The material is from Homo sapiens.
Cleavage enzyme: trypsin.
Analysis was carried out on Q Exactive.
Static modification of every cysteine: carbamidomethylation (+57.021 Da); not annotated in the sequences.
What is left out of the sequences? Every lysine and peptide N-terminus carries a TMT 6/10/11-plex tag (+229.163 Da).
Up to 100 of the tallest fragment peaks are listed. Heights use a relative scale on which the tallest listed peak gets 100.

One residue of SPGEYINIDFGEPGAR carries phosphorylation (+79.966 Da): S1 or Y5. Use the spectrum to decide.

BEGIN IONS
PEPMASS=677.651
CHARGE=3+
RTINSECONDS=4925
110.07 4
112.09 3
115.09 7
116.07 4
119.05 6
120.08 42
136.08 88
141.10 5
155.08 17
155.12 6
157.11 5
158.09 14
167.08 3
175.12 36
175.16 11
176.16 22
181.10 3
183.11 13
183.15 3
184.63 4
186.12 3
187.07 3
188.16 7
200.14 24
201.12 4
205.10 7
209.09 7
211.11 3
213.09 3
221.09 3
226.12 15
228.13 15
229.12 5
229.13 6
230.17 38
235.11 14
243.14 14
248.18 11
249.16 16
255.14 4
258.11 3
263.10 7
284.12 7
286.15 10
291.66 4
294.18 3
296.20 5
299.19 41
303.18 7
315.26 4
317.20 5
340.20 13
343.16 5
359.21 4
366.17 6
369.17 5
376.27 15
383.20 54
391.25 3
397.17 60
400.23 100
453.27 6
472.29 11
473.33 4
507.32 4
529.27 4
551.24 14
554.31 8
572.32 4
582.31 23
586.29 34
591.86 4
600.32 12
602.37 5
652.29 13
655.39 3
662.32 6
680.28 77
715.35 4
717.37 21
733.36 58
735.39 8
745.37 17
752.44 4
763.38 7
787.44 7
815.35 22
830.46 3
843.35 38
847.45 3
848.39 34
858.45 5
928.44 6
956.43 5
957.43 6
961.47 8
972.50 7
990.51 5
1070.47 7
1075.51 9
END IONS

The site that agrees with b1 at 397.17, b3 at 551.24 and b4 at 680.28 is S1 and not Y5. S1 is the site: S[Phospho]PGEYINIDFGEPGAR.

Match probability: 0.99
Fragment ions:
112.09  imm. R-17
120.08  imm. F
136.08  imm. Y
155.08  PG internal
157.11  y1-18
158.09  y1-17
175.12  y1
187.07  GE internal
200.14  IN-28 internal
201.12  ID-28 internal
205.10  FG internal
226.12  PGA internal
228.13  IN internal
229.12  ID internal
229.13  y2-17
230.17  cleaved tag
235.11  DF-28 internal
263.10  DF internal
284.12  PGE internal
286.15  y3-17
303.18  y3
343.16  NID internal
369.17  a1
383.20  y4-17
397.17  b1
400.23  y4
453.27  b3-98
529.27  y5
551.24  b3
582.31  b4-98
586.29  y6
652.29  a4
680.28  b4
715.35  y7-18
733.36  y7
745.37  b5-98
815.35  a5
843.35  b5
848.39  y8
858.45  b6-98
928.44  a6
956.43  b6
961.47  y9
972.50  b7-98
1070.47  b7
1075.51  y10